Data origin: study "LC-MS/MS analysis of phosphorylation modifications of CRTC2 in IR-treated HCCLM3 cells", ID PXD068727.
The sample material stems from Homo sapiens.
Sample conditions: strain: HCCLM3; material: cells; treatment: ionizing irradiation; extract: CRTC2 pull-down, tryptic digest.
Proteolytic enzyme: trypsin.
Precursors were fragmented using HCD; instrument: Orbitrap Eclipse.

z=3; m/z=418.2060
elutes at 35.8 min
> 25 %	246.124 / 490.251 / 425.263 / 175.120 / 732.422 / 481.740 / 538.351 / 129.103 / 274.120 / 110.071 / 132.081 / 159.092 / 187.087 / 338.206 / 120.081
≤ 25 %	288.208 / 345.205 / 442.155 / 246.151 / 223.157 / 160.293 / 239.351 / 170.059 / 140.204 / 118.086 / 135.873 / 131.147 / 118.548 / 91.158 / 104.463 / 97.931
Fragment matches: 110.071 imm(H), 159.092 imm(W), 175.120 y1, 246.124 a2, 274.120 b2, 288.208 y2, 338.206 y5^2, 425.263 y3, 442.155 internal-C(+57.02)SGH, 481.740 y8-NH3^2, 490.251 y8^2, 538.351 y4, 732.422 y6
Rank 1: SWC(+57.02)SGHLHLR 99%
Theoretical neutral mass: 1251.5931 Da
Mass error: +2.4 ppm
Explained intensity: 64%
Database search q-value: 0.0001
From protein: Patatin-like phospholipase domain-containing protein 6 (PNPLA6, Q8IY17)
Position in protein: 926-935
Neutral mass: 1251.596 Da